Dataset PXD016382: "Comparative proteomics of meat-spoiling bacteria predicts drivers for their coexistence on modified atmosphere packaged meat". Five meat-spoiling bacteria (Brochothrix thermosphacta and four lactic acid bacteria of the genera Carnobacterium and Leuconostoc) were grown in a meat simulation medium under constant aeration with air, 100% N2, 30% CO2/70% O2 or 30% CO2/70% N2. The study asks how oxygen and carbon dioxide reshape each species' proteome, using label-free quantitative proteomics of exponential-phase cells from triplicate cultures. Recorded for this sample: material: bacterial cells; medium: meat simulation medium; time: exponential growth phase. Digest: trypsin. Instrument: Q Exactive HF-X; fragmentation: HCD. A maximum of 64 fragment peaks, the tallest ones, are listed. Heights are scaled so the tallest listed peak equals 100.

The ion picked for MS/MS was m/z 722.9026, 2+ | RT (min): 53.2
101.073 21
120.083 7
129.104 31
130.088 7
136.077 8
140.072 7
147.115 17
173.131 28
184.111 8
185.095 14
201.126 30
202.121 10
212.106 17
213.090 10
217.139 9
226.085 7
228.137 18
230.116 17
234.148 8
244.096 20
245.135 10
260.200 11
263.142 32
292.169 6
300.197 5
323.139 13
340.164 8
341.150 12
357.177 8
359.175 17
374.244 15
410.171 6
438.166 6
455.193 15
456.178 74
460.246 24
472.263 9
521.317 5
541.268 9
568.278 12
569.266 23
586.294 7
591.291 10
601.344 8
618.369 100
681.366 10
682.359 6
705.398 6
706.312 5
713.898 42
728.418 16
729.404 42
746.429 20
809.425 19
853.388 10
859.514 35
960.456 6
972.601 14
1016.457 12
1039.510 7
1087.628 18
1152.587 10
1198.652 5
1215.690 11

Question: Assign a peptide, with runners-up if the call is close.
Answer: QTQDLIQPFNLK
Reliability: 0.99
Not ruled out: n/a

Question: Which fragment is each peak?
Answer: y1 = 147.115 | y2 = 260.200 | y3 = 374.244 | y4 = 521.317 | y5 = 618.369 | y6 = 746.429 | y7 = 859.514 | y8 = 972.601 | y9 = 1087.628 | y10 = 1215.690 | b2 = 230.116 | b5 = 586.294 | y1-H2O = 129.104 | y1-NH3 = 130.088 | y5-NH3 = 601.344 | y6-NH3 = 729.404 | y10-NH3 = 1198.652 | b2-H2O = 212.106 | b2-NH3 = 213.090 | b3-H2O = 340.164 | b3-NH3 = 341.150 | b4-H2O = 455.193 | b4-NH3 = 456.178 | b5-H2O = 568.278 | b5-NH3 = 569.266 | b6-H2O = 681.366 | b7-H2O = 809.425 | a1 = 101.073 | a2 = 202.121 | precursor-H2O++ = 713.898 | internal NL = 228.137 | internal QD = 244.096 | internal PFN = 359.175 | internal PFNL = 472.263 | F immonium = 120.083
Another precursor seems to contribute: SIVQYFDMPESK/2 at m/z 722.35, with b2 = 201.126 | y2 = 234.148 | b3 = 300.197 | y4 = 460.246 | y5 = 591.291 | y6 = 706.312 | y7 = 853.388 | y8 = 1016.457